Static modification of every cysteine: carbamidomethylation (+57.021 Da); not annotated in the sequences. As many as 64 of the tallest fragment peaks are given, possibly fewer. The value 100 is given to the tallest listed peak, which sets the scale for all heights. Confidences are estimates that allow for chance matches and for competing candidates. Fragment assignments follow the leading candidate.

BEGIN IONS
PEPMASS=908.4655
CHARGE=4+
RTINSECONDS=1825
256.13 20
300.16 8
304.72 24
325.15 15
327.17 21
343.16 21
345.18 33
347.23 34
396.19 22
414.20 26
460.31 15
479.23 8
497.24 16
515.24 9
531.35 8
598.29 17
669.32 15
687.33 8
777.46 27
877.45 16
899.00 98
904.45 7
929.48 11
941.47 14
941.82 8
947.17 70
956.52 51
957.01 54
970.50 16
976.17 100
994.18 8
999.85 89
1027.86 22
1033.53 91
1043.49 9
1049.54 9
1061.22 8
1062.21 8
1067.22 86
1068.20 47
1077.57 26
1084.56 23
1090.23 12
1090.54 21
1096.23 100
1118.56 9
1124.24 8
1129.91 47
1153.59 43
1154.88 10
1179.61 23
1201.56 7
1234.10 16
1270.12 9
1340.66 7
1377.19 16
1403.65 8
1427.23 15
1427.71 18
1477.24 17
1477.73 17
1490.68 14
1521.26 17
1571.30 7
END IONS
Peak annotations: {"int ASP": 256.13, "int GEL": 300.16, "b4-H2O": 327.17, "b4": 345.18, "y3": 347.23, "b5-H2O": 414.20, "y4": 460.31, "b6-H2O": 515.24, "y5": 531.35, "b8-H2O": 687.33, "y15^2": 777.46, "y18^2": 899.00, "y28^3": 947.17, "y19^2": 956.52, "y29^3": 976.17, "y30^3": 999.85, "y31^3": 1033.53, "y32^3": 1067.22, "y22^2": 1077.57, "y33^3": 1096.23, "y34^3": 1129.91, "y35^3": 1153.59, "y24^2": 1179.61, "b26-H2O^2": 1270.12, "b15": 1477.73}
Best hit: ATATSTTASPLRDGFGGQDGGELRPLQSEGAAALVTK
Est. probability: 0.90
Modifications: none
Molecular formula: C153H252N46O56
Precursor mass error: +1.2 ppm
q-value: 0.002
Protein match: Prolyl hydroxylase EGLN2 (EGLN2, Q96KS0)
Residues: 66-102
Neutral mass: 3629.833 Da
Order not fixed by the main ion series: A1-T2, P10-D13, G14-F15, G16-Q18, G20-E22, L23-A32, V35-K37

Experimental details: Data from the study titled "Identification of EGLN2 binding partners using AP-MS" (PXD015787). The sample comes from Homo sapiens. Conditions of this sample: material: cell lysate GST pull-down; extract: GST affinity purification, tryptic peptides. The digest was prepared with trypsin. Instrument = Q Exactive; fragmentation = HCD.